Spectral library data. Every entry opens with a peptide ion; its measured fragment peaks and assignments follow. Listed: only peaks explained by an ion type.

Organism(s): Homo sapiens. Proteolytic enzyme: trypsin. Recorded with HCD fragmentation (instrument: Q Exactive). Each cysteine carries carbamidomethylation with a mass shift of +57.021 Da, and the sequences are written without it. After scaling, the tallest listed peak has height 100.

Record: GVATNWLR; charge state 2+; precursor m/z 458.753
129.102 100 a2
145.097 6 int. AT-CO
157.097 39 b2
158.092 6 y1-NH3
159.091 6 imm W
173.092 6 int. AT
175.118 50 y1
228.134 9 b3
271.176 10 y2-NH3
287.134 6 int. ATN
288.202 27 y2
371.702 7 y6-H2O^2
414.210 4 int. NWL
474.282 21 y3
571.299 6 y4-NH3
588.324 31 y4
689.370 39 y5
760.408 94 y6
Estimated probability: 99%

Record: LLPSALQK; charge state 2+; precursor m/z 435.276
129.102 14 y1-H2O
147.114 6 y1
157.097 5 int. PS-CO
185.092 9 int. PS
185.129 5 int. AL
199.180 92 a2
227.175 14 b2
238.118 14 int. PSA-H2O
242.151 14 int. LQ
256.129 29 int. PSA
257.159 10 y2-H2O
258.144 14 y2-NH3
275.170 16 y2
322.192 95 y6^2
369.213 17 int. LPSA
388.257 14 y3
459.290 17 y4
497.270 11 int. PSALQ
546.323 48 y5
643.375 100 y6
Estimated probability: 99%